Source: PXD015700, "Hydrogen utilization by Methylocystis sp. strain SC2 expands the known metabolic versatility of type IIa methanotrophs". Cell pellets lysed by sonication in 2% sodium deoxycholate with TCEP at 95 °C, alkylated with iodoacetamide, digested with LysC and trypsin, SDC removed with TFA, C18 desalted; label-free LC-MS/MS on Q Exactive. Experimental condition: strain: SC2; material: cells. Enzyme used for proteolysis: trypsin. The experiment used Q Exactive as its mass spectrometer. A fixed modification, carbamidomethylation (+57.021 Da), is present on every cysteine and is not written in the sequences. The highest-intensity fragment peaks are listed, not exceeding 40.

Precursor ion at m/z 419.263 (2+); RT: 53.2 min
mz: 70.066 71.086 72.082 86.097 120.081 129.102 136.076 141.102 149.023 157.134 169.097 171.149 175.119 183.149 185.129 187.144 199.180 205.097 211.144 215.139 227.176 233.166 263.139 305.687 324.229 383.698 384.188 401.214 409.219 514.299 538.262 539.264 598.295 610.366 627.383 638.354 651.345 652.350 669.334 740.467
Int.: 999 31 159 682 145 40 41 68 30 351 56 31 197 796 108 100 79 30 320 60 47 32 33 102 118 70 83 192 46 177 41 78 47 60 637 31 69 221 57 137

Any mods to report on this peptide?
No modification to report.

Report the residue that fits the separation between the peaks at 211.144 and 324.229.
The difference is 113.085, which corresponds to leucine or isoleucine (L/I), residue mass 113.084.

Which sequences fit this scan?
  PILLPER (0.98)

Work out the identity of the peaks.
mz,ion
175.119,y1
401.214,y3
514.299,y4
627.383,y5
740.467,y6
211.144,b2
324.229,b3
384.188,y3-NH3
183.149,a2
199.180,internal-IL-CO
227.176,internal-IL
70.066,immonium P
86.097,immonium L/I

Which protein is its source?
NAD(P) transhydrogenase subunit beta (F7D13_11045, A0ABX6EJF4, Methylocystis rosea), residues 159 to 165 (other genes whose proteins hold it: 1).